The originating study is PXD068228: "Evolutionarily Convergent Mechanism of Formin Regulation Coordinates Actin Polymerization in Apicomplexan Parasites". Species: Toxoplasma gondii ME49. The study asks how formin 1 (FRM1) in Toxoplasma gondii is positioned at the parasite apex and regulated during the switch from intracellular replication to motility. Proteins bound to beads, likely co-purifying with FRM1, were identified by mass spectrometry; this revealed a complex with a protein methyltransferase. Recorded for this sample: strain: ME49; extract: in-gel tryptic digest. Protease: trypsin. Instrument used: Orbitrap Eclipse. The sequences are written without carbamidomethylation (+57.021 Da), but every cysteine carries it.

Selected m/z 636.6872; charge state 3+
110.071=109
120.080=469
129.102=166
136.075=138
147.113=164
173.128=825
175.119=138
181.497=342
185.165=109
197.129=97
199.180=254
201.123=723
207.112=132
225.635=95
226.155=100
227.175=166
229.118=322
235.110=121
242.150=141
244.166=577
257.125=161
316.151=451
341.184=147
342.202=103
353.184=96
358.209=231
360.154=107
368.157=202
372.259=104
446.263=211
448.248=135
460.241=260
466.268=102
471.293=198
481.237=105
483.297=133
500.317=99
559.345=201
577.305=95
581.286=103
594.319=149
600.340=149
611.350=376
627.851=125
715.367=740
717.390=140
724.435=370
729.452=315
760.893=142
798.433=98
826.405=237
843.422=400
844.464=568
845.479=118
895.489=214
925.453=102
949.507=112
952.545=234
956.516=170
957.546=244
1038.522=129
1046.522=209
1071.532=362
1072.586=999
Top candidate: LLQQQLLDLQDELNPK
ID confidence: firm
Chemical formula: C84H142N22O28 | Calculated monoisotopic mass: 1907.0364 Da | Cleavages seen: 13 of 15 | From protein: Uncharacterized protein (TGME49_247050, S8EV82) | Location: 2161-2176 | Taxon: Toxoplasma gondii | Neutral mass: 1907.040 Da
Assignments: 129.102 y1-H2O; 147.113 y1; 199.180 a2; 226.155 y2-H2O; 227.175 b2; 244.166 y2; 341.184 y3-NH3; 342.202 internal-LLD; 358.209 y3; 466.268 b4-NH3; 471.293 y4; 483.297 b4; 594.319 b5-NH3; 600.340 y5; 611.350 b5; 715.367 y6; 724.435 b6; 843.422 y7; 952.545 b8; 1071.532 y9